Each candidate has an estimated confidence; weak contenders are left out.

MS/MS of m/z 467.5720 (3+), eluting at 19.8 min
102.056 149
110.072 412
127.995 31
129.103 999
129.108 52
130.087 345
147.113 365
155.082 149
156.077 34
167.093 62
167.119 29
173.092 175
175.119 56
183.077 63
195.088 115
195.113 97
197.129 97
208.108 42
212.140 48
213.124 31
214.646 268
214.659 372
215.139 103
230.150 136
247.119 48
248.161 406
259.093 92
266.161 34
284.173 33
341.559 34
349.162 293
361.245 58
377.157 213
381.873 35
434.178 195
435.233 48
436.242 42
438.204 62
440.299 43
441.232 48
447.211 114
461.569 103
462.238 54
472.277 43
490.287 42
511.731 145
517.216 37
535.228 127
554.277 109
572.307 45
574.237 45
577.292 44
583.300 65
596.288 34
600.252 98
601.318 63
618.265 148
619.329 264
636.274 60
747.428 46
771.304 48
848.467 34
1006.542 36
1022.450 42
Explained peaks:
y1	147.11
y2	248.16
y3	361.25
y4	490.29
y5	619.33
y6	747.43
y7	848.47
y9	1006.54
y10^2	572.31
y10^3	381.87
y1-H2O	129.10
y1-NH3	130.09
y2-H2O	230.15
y4-H2O	472.28
y5-H2O	601.32
b2-H2O	183.08
b4-H2O	377.16
b5-H2O	434.18
b6-H2O	535.23
b7-H2O	636.27
b9-H2O^2	447.21
b10-H2O	1022.45
b10-H2O^2	511.73
a1	102.06
a2	173.09
prec-H2O^3	461.57
internal GH-CO	167.09
internal GH	195.09
internal IT-H2O	197.13
internal IT	215.14
internal EE	259.09
H immonium	110.07
Best hit: EAGHGTTKEEITK, very strong, 99%
Modifications: none | Monoisotopic mass: 1399.6943 Da | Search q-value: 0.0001 | From protein: Plasma membrane calcium-transporting ATPase 4 (ATP2B4, P23634) | Position in protein: 1059-1071 | Precursor neutral mass: 1399.694 Da | Residues the ladder does not order: E1-G3, G5-T6

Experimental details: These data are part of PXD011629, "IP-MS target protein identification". The sample: material: SDS-PAGE gel band of immunoprecipitate; treatment: immunoprecipitation with monoclonal antibody; extract: antibody pull-down, in-gel digest. The proteins underwent trypsin digestion. The data were collected using HCD fragmentation.